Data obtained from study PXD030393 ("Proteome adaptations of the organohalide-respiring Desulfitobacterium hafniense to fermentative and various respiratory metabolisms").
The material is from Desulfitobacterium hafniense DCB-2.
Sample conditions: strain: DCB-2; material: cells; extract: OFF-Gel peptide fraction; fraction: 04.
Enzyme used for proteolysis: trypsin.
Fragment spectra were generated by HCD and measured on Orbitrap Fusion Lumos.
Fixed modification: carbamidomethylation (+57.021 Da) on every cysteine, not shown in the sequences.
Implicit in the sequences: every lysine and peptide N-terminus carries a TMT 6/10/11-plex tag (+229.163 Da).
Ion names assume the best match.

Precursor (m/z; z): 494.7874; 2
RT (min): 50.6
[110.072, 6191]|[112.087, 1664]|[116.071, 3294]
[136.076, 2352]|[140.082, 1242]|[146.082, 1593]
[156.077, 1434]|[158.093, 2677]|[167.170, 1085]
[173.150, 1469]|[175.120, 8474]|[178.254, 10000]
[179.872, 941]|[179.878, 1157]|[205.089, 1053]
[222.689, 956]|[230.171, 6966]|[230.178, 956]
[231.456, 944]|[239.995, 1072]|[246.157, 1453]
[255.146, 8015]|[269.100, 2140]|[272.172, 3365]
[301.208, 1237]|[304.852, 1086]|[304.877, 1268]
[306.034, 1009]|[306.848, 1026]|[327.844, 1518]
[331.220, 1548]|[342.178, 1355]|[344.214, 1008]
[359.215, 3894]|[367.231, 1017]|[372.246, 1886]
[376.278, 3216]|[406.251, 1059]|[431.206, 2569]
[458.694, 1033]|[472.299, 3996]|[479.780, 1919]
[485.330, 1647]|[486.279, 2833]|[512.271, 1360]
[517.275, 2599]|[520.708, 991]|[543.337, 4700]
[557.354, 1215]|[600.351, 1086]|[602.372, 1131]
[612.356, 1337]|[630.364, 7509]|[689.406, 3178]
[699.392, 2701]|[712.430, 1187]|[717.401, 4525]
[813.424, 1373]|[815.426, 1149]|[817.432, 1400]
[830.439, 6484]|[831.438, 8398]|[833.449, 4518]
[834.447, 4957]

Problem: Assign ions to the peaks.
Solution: y1 +R at 175.120, y2 +P at 272.172, y5 +ASS at 517.275, b1 +E at 359.215, b2 +L at 472.299, b3 +A at 543.337, b4 +S at 630.364, b5 +S at 717.401, y1-NH3 at 158.093, y2-NH3 at 255.146, y3-NH3 at 342.178, b4-H2O at 612.356, b5-H2O at 699.392, a1 at 331.220, a4 at 602.372, a5 at 689.406, imm(R-NH3) at 112.087, intact tag at 230.171

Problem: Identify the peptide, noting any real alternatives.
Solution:
  ELASSPR | near certain

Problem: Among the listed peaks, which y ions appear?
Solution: y1, y2 and y5.

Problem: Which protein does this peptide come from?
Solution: Uncharacterized protein (Dhaf_0377, B8G1S1), residues 156 to 162.

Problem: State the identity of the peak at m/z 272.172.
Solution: The ion observed at m/z 272.172 is y2. It represents the last 2 residues (PR), charge 1+.

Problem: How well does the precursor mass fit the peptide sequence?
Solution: A theoretical m/z of 494.7849 puts the error at +5.1 ppm.